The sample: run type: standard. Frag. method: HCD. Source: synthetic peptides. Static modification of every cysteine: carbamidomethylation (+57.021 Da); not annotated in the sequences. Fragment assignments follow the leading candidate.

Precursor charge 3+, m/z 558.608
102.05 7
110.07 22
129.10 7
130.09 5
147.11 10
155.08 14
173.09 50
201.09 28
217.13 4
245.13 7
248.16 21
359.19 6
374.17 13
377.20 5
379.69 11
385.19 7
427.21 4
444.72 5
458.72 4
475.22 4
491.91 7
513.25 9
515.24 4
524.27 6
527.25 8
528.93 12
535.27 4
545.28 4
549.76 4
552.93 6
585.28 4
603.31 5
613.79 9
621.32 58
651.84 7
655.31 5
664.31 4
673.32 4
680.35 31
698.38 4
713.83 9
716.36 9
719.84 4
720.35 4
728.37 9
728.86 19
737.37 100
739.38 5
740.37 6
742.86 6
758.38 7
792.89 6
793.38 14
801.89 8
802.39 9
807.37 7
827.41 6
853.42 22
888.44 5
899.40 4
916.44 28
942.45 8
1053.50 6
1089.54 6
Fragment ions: y1 = 147.11, y2 = 248.16, y3 = 377.20, y4 = 524.27, y5 = 621.32, y6 = 758.38, y6^2 = 379.69, y9 = 1089.54, y9^2 = 545.28, y11^2 = 651.84, y12^2 = 680.35, y13^2 = 737.37, y13^3 = 491.91, y14^2 = 801.89, b2 = 201.09, b6 = 585.28, b9 = 916.44, b9^2 = 458.72, b10 = 1053.50, b10^2 = 527.25, b13^2 = 713.83, y1-H2O = 129.10, y1-NH3 = 130.09, y3-H2O = 359.19, y5-H2O = 603.31, y6-H2O = 740.37, y13-H2O^2 = 728.37, y13-NH3^2 = 728.86, y14-H2O^2 = 792.89, y14-NH3^2 = 793.38, b7-H2O = 664.31, b9-NH3 = 899.40, a2 = 173.09, a9 = 888.44, prec-NH3^3 = 552.93, internal-PF-CO = 217.13, internal-PF = 245.13, internal-PFE = 374.17, internal-NGGR = 385.19, internal-PFET = 475.22, imm. E = 102.05, imm. H = 110.07, y14^2 iso1 = 802.39
Peptide call: AENGGRPPHHPFETK
Conf.: confident
Explained intensity: 80% | Backbone bonds with an ion: 11 of 14 | Observed mass: 1672.802 Da